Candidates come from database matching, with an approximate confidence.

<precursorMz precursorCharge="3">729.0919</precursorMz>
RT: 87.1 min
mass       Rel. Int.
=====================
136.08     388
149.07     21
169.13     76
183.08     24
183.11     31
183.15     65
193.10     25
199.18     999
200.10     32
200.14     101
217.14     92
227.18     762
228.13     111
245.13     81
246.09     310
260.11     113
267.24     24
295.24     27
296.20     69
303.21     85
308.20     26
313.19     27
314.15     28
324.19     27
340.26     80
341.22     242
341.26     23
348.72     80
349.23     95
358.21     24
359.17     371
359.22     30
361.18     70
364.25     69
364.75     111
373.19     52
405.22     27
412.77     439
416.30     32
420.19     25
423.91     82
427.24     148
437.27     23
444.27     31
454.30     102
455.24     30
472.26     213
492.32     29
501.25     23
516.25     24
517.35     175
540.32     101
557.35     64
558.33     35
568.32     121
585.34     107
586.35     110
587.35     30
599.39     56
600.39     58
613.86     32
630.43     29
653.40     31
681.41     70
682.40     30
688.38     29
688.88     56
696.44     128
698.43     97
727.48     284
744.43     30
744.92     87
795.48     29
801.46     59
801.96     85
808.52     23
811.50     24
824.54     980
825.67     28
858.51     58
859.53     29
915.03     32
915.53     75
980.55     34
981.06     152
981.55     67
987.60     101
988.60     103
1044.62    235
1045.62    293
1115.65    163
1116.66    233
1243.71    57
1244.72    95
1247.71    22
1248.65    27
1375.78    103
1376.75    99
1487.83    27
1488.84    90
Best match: LLMNLILMQAGYPPITIRK
Confidence: 99%
Close rivals: n/a
Theoretical neutral mass: 2184.2527 Da
Mass error: +0.5 ppm
Matched intensity: 70%
From protein: Protein adenylyltransferase FICD (FICD, Q9BVA6)
Organism: Homo sapiens
Observed mass: 2184.254 Da
Order not shown by the fragments: L7-M8, R18-K19
Marked peaks: immonium Y (136.08), a2 (199.18), internal-QA (200.10), y3-17^2 (200.14), internal-LM-28 (217.14), b2 (227.18), internal-NL (228.13), internal-LM (245.13), internal-MN (246.09), internal-MQ (260.11), y2 (303.21), internal-PPI (308.20), internal-LIL (340.26), internal-NLI (341.22), b3 (358.21), internal-LMN (359.17), y6^2 (364.25), internal-LMQ (373.19), y7^2 (412.77), y3 (416.30), internal-QAGY (420.19), internal-NLIL (454.30), b4-17 (455.24), b4 (472.26), y4 (517.35), a5 (557.35), y10^2 (558.33), b5-17 (568.32), b5 (585.34), y11-17^2 (613.86), y5 (630.43), b6-17 (681.41), b6 (698.43), y6 (727.48), y13^2 (744.43), y7 (824.54), y8 (987.60), y8 M+1 (988.60), y9 (1044.62), y9 M+1 (1045.62), y10 (1115.65), y11 (1243.71), y13 (1487.83)

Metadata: The material is from Homo sapiens. The sample: method: LC-MS/MS Q Exactive. Protease for the digest: trypsin. The method of fragmentation was HCD.